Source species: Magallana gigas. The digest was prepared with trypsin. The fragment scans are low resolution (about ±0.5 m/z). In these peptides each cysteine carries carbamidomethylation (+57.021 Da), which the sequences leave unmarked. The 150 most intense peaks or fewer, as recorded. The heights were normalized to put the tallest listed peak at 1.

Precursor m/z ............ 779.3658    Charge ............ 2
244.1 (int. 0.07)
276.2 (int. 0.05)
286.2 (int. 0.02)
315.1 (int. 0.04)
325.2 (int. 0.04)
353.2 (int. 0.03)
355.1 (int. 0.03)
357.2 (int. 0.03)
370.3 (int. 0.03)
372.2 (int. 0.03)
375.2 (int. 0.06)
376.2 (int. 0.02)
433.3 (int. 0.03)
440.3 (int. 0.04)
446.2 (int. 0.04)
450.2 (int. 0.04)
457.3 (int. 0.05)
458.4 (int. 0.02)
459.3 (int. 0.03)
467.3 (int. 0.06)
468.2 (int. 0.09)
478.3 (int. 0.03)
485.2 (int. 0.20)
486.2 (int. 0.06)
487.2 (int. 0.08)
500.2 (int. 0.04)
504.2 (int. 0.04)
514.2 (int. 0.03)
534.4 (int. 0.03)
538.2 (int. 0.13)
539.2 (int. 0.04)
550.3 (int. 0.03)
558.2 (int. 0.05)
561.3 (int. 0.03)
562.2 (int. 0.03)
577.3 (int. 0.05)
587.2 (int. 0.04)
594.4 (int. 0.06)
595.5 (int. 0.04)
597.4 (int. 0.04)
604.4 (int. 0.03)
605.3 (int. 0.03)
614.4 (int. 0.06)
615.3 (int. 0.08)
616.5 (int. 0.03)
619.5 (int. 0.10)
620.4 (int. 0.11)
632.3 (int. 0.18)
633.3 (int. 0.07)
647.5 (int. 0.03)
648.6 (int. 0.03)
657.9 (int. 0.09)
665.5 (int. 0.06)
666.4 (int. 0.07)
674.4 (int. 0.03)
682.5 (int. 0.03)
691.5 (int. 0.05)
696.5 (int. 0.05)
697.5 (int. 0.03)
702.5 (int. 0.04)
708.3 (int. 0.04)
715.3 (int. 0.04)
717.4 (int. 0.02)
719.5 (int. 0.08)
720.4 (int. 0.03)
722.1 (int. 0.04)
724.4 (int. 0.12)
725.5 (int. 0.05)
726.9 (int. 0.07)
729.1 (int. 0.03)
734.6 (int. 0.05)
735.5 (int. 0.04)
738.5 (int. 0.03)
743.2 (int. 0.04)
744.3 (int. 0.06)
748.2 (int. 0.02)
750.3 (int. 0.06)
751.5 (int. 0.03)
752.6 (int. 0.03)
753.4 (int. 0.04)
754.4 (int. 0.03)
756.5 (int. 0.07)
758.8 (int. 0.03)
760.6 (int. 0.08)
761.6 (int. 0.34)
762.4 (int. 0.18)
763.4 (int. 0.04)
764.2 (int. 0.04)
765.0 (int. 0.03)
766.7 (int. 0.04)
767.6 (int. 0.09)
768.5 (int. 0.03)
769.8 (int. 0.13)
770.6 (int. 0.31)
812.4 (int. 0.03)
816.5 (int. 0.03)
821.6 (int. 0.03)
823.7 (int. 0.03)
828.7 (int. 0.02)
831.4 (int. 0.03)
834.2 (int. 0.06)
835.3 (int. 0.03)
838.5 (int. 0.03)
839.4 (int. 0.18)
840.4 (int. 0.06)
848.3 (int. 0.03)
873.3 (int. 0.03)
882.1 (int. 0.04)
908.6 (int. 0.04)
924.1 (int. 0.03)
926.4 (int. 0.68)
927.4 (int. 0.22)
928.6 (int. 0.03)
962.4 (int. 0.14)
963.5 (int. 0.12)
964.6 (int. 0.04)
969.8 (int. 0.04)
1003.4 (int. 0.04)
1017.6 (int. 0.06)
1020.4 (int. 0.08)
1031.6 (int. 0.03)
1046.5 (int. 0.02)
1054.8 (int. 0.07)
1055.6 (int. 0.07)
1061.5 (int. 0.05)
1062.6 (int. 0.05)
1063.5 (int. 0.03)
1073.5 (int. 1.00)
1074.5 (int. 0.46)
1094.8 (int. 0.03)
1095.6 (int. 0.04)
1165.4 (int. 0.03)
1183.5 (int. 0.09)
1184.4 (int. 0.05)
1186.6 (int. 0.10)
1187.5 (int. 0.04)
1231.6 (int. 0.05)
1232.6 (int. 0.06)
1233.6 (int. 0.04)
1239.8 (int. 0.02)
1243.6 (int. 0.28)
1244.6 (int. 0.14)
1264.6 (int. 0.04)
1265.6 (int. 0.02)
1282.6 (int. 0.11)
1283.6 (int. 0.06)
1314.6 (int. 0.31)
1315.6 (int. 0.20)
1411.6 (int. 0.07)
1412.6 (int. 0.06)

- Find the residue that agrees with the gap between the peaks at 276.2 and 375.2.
  The difference is 99.0, which corresponds to valine (V), residue mass 99.1.

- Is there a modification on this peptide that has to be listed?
  Modifications to report: none.

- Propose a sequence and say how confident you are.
  DQAGLFSDWYVEK
Est. probability: 0.99
Runners-up: n/a

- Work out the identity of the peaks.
  244.1: b2, 276.2: y2, 315.1: b3, 355.1: b4-NH3, 357.2: y3-H2O, 372.2: b4, 375.2: y3, 467.3: b5-H2O, 468.2: b5-NH3, 485.2: b5, 486.2: b5 13C, 538.2: y4, 539.2: y4 13C, 632.3: b6, 633.3: b6 13C, 657.9: y11 2+, 724.4: y5, 725.5: y5 13C, 770.6: precursor-H2O 2+, 839.4: y6, 840.4: y6 13C, 926.4: y7, 927.4: y7 13C, 1003.4: b9-NH3, 1020.4: b9, 1073.5: y8, 1074.5: y8 13C, 1183.5: b10, 1184.4: b10 13C, 1186.6: y9, 1187.5: y9 13C, 1243.6: y10, 1244.6: y10 13C, 1264.6: b11-H2O, 1265.6: b11-H2O 13C, 1282.6: b11, 1283.6: b11 13C, 1314.6: y11, 1315.6: y11 13C, 1411.6: b12, 1412.6: b12 13C

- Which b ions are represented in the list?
  b2, b3, b4, b5, b6, b9, b10, b11 and b12.